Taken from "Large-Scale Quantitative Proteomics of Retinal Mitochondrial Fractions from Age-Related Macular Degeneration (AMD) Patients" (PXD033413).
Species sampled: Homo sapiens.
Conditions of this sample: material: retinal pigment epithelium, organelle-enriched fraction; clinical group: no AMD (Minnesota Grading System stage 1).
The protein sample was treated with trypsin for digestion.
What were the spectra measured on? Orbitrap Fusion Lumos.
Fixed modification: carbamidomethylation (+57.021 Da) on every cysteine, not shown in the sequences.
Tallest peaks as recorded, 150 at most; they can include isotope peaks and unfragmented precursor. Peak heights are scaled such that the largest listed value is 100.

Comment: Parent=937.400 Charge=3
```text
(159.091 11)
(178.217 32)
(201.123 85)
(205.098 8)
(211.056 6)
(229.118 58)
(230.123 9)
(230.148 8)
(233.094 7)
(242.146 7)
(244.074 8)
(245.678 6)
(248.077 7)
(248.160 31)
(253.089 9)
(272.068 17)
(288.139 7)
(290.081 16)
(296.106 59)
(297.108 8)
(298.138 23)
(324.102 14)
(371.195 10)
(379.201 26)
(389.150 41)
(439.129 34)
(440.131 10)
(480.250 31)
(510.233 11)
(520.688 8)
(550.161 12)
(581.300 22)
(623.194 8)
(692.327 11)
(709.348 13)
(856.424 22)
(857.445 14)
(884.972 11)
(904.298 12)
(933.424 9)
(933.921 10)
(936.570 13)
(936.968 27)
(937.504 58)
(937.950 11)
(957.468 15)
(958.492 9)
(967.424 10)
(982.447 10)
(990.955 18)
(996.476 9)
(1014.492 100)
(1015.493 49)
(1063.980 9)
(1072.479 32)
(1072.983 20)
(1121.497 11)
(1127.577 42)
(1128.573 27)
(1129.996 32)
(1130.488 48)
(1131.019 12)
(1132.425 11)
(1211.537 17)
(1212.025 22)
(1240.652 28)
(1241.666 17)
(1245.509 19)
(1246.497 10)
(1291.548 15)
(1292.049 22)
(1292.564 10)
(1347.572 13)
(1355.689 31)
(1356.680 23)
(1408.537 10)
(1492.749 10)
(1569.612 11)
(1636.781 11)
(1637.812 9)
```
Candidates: {"VECYDYDNDGSHDLIGTFQTTMTK": "99%"}
Bond coverage: 18 of 23 | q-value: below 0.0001 | Organism: Homo sapiens | Measured neutral mass: 2809.178 Da | Order not fixed by the main ion series: V1-E2, D7-D9, G10-S11, T23-K24
What each peak is: 201.123: a2, 229.118: b2, 230.123: b2+i, 230.148: y2-H2O, 233.094: internal TM, 248.160: y2, 272.068: internal EC-H2O, 290.081: internal EC, 296.106: internal CY-CO, 297.108: internal CY-CO+i, 324.102: internal CY, 379.201: y3, 389.150: b3, 439.129: internal CYD, 440.131: internal CYD+i, 480.250: y4, 581.300: y5, 692.327: y6-NH3, 709.348: y6, 856.424: y7, 957.468: y8, 982.447: y18-NH3(2+), 990.955: y18(2+), 996.476: y9-H2O, 1014.492: y9, 1015.493: y9+i, 1063.980: y19-NH3(2+), 1072.479: y19(2+), 1072.983: y19(2+)+i, 1121.497: y20-NH3(2+), 1127.577: y10, 1128.573: y10+i, 1129.996: y20(2+), 1130.488: y20(2+)+i, 1211.537: y21(2+), 1240.652: y11, 1241.666: y11+i, 1291.548: y22(2+), 1292.049: y22(2+)+i, 1347.572: y23-NH3(2+), 1355.689: y12, 1492.749: y13, 1636.781: y15